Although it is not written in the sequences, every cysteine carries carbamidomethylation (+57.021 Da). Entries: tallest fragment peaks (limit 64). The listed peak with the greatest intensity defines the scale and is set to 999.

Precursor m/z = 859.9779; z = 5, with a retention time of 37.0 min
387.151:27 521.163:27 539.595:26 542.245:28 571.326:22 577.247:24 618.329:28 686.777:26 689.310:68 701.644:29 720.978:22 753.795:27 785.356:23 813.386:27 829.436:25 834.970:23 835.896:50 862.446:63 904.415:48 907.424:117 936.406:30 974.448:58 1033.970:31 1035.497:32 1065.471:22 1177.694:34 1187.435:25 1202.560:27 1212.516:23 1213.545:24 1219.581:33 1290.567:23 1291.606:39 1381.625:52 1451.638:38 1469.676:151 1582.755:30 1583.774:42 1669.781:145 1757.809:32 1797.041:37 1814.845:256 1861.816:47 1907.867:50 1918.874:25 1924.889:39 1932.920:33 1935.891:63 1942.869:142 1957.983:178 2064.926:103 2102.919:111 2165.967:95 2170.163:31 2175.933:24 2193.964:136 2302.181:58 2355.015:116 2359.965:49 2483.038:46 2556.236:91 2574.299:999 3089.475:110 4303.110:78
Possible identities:
* GKQYWEYQFQHQPSQEECEGSSLSAVFEHFAM(+15.99)MQR 50%
* GKQYWEYQFQHQPSQEECEGSSLSAVFEHFAMM(+15.99)QR 40%
The doubt is over which residue is modified.
Protein: Vitronectin (VTN, P04004); Residues: 276-310; Protein's organism: Homo sapiens; Observed mass: 4294.853 Da
Fragment ions, assuming the first:
387.151 27 int. QEE
521.163 27 ?
539.595 26 ?
542.245 28 b8++
571.326 22 ?
577.247 24 ?
618.329 28 ?
686.777 26 ?
689.310 68 ?
701.644 29 y18+++
720.978 22 ?
753.795 27 ?
785.356 23 ?
813.386 27 ?
829.436 25 ?
834.970 23 ?
835.896 50 ?
862.446 63 ?
904.415 48 b14++
907.424 117 y16++
936.406 30 y7
974.448 58 ?
1033.970 31 ?
1035.497 32 ?
1065.471 22 y8
1177.694 34 ?
1187.435 25 ?
1202.560 27 ?
1212.516 23 y9
1213.545 24 b9-NH3
1219.581 33 ?
1290.567 23 ?
1291.606 39 ?
1381.625 52 ?
1451.638 38 y12-H2O
1469.676 151 y12
1582.755 30 y13
1583.774 42 ?
1669.781 145 y14
1757.809 32 ?
1797.041 37 ?
1814.845 256 ?
1861.816 47 ?
1907.867 50 ?
1918.874 25 b15-NH3
1924.889 39 y17-H2O
1932.920 33 ?
1935.891 63 b15
1942.869 142 y17
1957.983 178 ?
2064.926 103 b16
2102.919 111 y18
2165.967 95 a17
2170.163 31 ?
2175.933 24 b17-H2O
2193.964 136 b17
2302.181 58 ?
2355.015 116 ?
2359.965 49 ?
2483.038 46 b19
2556.236 91 ?
2574.299 999 ?
3089.475 110 ?
4303.110 78 ?

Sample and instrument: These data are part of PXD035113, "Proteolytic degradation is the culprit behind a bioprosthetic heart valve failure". The sample originates from Homo sapiens. Proteins were digested with trypsin. Spectrometer: maXis.